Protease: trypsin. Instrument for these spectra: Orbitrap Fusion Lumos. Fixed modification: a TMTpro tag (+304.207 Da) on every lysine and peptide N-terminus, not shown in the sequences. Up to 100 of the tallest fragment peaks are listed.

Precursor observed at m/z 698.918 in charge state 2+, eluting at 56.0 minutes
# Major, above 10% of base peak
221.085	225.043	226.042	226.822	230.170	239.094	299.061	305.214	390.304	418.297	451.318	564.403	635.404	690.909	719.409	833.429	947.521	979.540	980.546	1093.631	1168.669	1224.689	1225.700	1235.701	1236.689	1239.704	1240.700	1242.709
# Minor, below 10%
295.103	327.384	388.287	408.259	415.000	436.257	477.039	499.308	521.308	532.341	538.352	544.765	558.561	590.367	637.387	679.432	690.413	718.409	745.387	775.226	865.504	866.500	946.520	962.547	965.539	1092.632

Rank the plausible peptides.
1) LNGEDLK [0.95]

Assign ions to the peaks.
  305.214 cleaved tag
  390.304 a1
  418.297 b1
  451.318 y1
  532.341 b2
  564.403 y2
  679.432 y3
  690.413 precursor-NH3 2+
  718.409 b4
  833.429 b5
  865.504 y5
  946.520 b6
  979.540 y6